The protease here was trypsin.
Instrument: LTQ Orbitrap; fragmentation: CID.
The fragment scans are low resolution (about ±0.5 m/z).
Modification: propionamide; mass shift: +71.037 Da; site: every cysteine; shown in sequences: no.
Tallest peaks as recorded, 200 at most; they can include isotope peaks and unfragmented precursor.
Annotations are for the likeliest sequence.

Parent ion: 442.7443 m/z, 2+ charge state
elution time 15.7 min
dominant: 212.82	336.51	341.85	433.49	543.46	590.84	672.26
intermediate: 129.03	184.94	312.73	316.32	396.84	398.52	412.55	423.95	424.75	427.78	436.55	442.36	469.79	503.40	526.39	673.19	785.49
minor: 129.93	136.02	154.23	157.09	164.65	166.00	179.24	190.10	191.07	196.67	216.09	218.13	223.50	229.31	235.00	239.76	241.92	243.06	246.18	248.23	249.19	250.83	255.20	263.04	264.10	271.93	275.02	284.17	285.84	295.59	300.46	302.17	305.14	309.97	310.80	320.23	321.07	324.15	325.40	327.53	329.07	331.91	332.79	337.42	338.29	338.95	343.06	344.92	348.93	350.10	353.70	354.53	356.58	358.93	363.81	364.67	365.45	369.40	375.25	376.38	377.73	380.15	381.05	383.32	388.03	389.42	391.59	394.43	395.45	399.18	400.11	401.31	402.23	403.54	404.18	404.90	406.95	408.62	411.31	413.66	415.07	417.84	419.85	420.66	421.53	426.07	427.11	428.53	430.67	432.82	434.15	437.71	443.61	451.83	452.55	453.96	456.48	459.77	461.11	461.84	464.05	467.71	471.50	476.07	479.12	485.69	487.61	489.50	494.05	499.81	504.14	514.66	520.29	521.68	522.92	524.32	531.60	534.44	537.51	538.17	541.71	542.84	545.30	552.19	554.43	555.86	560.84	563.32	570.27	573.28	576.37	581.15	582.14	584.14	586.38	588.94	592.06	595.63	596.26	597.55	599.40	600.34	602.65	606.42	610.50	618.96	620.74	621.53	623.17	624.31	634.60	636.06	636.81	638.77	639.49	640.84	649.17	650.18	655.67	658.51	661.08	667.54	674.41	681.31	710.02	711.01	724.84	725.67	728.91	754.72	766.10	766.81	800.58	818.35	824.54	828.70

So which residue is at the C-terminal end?
R, that is, arginine.

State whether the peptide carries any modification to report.
No, there is none to report.

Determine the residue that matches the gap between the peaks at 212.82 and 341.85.
The gap is 129.03, which matches glutamate (E), residue mass 129.04.

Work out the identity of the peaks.
m/z 184.94: a2
m/z 212.82: b2
m/z 246.18: y2
m/z 336.51: y6 2+
m/z 341.85: b3
m/z 433.49: prec-H2O 2+
m/z 543.46: y5
m/z 672.26: y6
m/z 673.19: y6 M+1
m/z 785.49: y7

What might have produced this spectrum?
VLEPAEAR
Certainty: fairly high, 90%
Next best: none close